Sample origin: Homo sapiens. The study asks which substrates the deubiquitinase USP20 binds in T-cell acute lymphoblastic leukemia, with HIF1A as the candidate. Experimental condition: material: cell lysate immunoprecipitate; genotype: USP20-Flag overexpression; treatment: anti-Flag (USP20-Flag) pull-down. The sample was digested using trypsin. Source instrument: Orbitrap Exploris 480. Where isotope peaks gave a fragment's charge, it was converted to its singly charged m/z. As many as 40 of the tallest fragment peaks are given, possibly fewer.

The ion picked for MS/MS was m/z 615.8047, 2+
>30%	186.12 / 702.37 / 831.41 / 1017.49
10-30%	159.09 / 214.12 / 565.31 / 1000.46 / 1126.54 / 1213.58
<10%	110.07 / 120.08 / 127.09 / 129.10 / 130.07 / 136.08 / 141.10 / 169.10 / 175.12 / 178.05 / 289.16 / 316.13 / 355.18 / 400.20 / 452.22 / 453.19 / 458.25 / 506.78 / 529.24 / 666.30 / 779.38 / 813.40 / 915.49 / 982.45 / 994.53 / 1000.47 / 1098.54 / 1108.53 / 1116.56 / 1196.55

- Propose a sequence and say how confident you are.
  NVWEHLYNR
Est. probability: 0.99

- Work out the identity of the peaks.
  y1 at 175.12, y2 at 289.16, y3 at 452.22, y4 at 565.31, y5 at 702.37, y6 at 831.41, y7 at 1017.49, y8 at 1116.56, b2 at 214.12, b3 at 400.20, b4 at 529.24, b5 at 666.30, b6 at 779.38, y6-H2O at 813.40, y7-NH3 at 1000.46, y8-H2O at 1098.54, a2 at 186.12, WE internal at 316.13, WEH internal at 453.19, imm H at 110.07, imm Y at 136.08, imm W at 159.09

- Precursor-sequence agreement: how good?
  The computed m/z is 615.8044; the error is therefore +0.6 ppm.

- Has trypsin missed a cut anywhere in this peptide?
  None present.